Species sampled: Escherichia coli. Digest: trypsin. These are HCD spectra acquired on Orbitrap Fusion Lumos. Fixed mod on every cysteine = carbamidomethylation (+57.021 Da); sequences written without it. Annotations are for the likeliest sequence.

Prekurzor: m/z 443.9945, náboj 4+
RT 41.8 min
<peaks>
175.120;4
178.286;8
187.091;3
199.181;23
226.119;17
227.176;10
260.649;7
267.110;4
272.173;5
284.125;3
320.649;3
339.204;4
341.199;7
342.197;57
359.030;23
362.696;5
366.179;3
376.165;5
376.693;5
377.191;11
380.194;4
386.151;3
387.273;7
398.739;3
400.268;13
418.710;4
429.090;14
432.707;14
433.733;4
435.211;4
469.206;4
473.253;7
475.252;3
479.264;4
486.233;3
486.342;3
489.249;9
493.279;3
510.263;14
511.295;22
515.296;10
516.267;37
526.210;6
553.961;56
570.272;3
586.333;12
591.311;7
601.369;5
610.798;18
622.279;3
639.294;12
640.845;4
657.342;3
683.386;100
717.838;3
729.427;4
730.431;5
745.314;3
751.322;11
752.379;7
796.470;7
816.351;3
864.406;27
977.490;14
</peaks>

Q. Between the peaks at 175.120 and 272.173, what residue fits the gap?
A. The distance between the peaks is 97.053, which fits the residue mass of proline (P), 97.053.

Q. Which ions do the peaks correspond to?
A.
y1 175.120
y2 272.173
y3 400.268
y4 515.296
y5 586.333
y6 683.386
y6 2+ 342.197
y7 796.470
y7 2+ 398.739
y9 2+ 511.295
y9 3+ 341.199
y10 2+ 591.311
y11 2+ 640.845
y12 3+ 473.253
y13 3+ 516.267
y14 3+ 553.961
b2 227.176
b4 493.279
b6 752.379
b6 2+ 376.693
b8 977.490
b8 2+ 489.249
a2 199.181
int. PQ 226.119
int. EH 267.110
int. PAD 284.125
int. PQI 339.204
int. EHV 366.179
int. LEH 380.194
int. CPQ 386.151
int. LEHV 479.264
int. EHVC 526.210

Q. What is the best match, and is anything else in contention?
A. ILEHVCPQIPADKPR - almost certain, 99%

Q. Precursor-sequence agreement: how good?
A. Theoretical m/z = 443.9924, thus error = +4.8 ppm.